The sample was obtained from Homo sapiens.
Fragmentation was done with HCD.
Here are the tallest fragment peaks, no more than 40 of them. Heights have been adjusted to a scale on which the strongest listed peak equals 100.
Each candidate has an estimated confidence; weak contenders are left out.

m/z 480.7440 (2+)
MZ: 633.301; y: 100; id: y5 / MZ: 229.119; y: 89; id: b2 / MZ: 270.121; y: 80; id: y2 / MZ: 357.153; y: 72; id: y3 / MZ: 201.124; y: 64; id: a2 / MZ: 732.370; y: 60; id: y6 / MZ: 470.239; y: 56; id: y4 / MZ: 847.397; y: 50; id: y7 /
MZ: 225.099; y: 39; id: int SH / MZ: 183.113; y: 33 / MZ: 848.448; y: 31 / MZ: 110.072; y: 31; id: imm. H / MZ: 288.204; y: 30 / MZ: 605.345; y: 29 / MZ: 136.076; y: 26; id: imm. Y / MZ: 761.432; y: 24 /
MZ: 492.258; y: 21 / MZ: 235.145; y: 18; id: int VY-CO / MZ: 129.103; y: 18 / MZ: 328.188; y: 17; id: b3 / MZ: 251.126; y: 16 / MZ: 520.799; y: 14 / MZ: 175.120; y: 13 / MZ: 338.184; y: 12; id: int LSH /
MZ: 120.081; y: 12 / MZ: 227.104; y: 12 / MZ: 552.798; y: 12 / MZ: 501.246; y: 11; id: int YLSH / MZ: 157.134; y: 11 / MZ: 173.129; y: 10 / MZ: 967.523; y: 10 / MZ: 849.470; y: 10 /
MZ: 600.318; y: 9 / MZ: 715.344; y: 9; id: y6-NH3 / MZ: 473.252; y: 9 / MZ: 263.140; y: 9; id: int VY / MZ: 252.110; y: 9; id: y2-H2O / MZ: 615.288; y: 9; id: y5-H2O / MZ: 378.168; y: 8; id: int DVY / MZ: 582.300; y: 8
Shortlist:
#1 LDVYLSHN (prob. 0.99)
Monoisotopic mass: 959.4712 Da | Precursor mass error: +2.3 ppm | Backbone bonds with an ion: 6 of 7 | Residues whose order the peaks leave open: H7-N8